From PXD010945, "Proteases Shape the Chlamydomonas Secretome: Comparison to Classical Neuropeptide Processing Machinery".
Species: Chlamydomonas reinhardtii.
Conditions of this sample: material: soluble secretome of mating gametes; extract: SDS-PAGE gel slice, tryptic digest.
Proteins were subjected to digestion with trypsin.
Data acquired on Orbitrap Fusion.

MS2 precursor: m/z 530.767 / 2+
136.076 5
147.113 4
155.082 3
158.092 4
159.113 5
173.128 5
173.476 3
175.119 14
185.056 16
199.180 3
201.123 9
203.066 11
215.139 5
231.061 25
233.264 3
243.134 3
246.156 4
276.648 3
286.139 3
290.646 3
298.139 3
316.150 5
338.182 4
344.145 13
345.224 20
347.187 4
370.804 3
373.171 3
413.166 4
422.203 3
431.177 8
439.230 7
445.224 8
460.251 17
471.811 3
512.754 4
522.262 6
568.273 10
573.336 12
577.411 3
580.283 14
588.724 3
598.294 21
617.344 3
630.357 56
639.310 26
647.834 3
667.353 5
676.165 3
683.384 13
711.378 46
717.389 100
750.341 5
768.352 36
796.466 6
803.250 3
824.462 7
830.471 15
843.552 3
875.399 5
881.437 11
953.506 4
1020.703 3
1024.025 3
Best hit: DDLSGLDVAR, 99%
Mods: none
Calculated monoisotopic mass: 1059.5197 Da
Organism: Chlamydomonas reinhardtii
Peak assignments: 158.09 y1-NH3, 173.13 internal LS-CO, 175.12 y1, 201.12 internal LS, 203.07 a2, 231.06 b2, 246.16 y2, 286.14 internal GLD, 316.15 a3, 344.15 b3, 345.22 y3, 373.17 internal DLSG, 413.17 b4-H2O, 431.18 b4, 460.25 y4, 573.34 y5, 630.36 y6, 717.39 y7, 830.47 y8
Likely also present: RGEGPTLIEAETYR (3+), giving 338.18 y2, 439.23 y3, 568.27 y4, 598.29 b6, 639.31 y5, 711.38 b7, 768.35 y6, 824.46 b8, 881.44 y7, 953.51 b9